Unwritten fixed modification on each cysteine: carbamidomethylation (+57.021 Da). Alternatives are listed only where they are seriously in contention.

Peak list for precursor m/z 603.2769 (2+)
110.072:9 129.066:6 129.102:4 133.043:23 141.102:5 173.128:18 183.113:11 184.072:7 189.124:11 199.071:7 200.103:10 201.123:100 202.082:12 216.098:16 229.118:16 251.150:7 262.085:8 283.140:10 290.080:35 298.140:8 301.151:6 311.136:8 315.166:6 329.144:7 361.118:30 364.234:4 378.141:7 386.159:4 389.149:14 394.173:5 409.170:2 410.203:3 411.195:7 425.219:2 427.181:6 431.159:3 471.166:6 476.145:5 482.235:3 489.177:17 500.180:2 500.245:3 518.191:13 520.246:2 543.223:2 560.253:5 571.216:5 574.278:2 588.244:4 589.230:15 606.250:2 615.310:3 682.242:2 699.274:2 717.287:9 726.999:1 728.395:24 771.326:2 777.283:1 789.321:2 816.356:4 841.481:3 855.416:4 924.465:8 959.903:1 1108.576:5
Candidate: DICEAQVNSLG (confidence 99%)
Mods: only the fixed ones
Calculated mass: 1204.5394 Da
Precursor error: -0.1 ppm
Bonds covered: 7 of 10
Source protein: Complement C3 (C3, Q2UVX4)
Protein positions: 1155-1165
Species: Bos taurus
Residues whose order the peaks leave open: D1-I2, N8-S9, L10-G11
Annotated peaks: y2 = 189.124; b2 = 229.118; b3 = 389.149; b4 = 518.191; b5 = 589.230; b6 = 717.287; b7 = 816.356; b4-H2O = 500.180; b5-H2O = 571.216; b6-H2O = 699.274; a2 = 201.123; int(VNS-H2O) = 283.140; int(VNS) = 301.151; int(EAQ-H2O) = 311.136; int(NSL) = 315.166; int(EAQ) = 329.144; int(CEA) = 361.118; int(CEAQ) = 489.177; immonium C(cam) = 133.043

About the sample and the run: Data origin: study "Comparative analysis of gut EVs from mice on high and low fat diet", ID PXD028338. The sample analysed here came from Mus musculus. Sample details: material: small intestine-derived extracellular vesicles; treatment: high-fat diet; extract: ultracentrifugation and sucrose cushion EV pellet. Peptides were produced with trypsin as the protease. Instrument = Q Exactive HF.